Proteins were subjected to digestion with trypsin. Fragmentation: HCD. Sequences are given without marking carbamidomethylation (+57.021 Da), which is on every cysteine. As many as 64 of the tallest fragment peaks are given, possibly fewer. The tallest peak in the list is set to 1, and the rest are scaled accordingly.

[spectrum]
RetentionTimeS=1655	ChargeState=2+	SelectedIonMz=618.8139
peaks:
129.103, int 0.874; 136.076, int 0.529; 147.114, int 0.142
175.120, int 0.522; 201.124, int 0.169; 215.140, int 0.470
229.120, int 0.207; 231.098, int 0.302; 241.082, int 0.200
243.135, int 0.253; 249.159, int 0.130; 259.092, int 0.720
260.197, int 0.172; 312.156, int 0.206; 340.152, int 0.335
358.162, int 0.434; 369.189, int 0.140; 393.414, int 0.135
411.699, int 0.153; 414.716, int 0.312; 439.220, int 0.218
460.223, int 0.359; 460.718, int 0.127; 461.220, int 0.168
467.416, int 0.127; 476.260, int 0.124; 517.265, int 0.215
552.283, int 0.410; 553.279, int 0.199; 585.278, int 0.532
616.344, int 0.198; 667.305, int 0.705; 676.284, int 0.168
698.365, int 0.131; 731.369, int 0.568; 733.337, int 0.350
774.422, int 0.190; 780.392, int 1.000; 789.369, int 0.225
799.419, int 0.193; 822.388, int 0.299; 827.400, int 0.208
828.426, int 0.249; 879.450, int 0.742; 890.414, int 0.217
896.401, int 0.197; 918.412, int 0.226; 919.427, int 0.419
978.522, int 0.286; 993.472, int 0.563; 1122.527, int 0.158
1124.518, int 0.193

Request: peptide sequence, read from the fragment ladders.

Given a precursor m/z of 618.8139 and a charge of 2+, the neutral mass equals 1235.613 Da.

y series read C-terminus first; origin at water plus a proton (19.018):
y1 175.120: +156.102 = R
y? 552.283: +377.163 = residues left unassigned
y? 667.305: +115.022 = D
y? 780.392: +113.087 = L/I
y? 879.450: +99.058 = V
y? 978.522: +99.072 = V
The gap from the last y ion to the whole peptide (MH+) is 258.10, which corresponds to a mass that would fit E + E

b-ion ladder, read starting at the N-terminus, from a single proton (1.007):
b2 259.092: +258.085 = a mass that would fit E + E
b3 358.162: +99.070 = V

So far the sequence reads [gap 258.085]VVLD[gap 377.163]R, with masses in place of the unread parts. Each L may be isoleucine.

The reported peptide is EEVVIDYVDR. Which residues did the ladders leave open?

The gap of 258.085 is EE, calculated 258.085.
The gap of 377.163 is YVD, calculated 377.159.
The peptide's calculated mass is 1235.603 Da.

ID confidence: firm
Ion assignments:
y6	780.392
y7	879.450
b2	259.092
y5	667.305
imm. Y	136.076
y1	175.120
b3	358.162
y4	552.283
b3-H2O	340.152
a2	231.098
y8	978.522
b4-H2O	439.220
b2-H2O	241.082